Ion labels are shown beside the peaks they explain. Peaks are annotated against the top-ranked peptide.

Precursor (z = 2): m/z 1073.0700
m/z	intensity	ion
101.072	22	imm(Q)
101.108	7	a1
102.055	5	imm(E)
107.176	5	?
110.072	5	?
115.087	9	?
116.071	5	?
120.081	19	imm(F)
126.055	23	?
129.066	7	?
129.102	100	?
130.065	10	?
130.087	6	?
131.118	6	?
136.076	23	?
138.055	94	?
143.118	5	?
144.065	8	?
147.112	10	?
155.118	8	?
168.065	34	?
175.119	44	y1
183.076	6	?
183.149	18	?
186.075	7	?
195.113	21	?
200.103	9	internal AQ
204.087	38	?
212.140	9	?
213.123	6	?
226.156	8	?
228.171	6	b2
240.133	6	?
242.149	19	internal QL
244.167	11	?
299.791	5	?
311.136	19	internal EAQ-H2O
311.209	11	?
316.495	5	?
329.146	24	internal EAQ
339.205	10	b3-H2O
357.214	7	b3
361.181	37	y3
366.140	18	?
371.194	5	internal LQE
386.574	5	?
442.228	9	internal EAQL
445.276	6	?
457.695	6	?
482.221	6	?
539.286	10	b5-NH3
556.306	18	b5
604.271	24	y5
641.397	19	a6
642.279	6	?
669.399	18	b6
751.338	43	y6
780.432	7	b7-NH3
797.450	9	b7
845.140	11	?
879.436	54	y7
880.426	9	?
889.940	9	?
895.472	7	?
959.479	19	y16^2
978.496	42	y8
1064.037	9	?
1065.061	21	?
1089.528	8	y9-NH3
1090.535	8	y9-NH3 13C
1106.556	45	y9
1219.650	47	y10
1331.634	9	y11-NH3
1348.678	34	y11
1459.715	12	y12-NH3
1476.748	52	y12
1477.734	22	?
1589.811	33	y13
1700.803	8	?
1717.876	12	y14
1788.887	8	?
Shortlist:
1. KVEAQLQELQVKFNEGER - 99%
Modified residues: none | Elemental formula: C93H153N27O31 | Calculated mass: 2144.1226 Da | Error: +1.3 ppm | Bonds covered: 14 of 17 | From protein: Myosin-9 (MYH9, P35579) | Protein's organism: Homo sapiens | Order not shown by the fragments: K1-V2, N14-E15, G16-E17

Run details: Organism: Homo sapiens. Nuclear protein extraction from stimulated PBMCs, tryptic digestion, LC-MS/MS on a Q Exactive high-resolution mass spectrometer. Sample conditions: material: peripheral blood mononuclear cells; treatment: inflammatory stimulation; extract: nuclear proteins; method: Q Exactive LC-MS/MS. Enzyme used for proteolysis: trypsin. Fragmentation was done with HCD.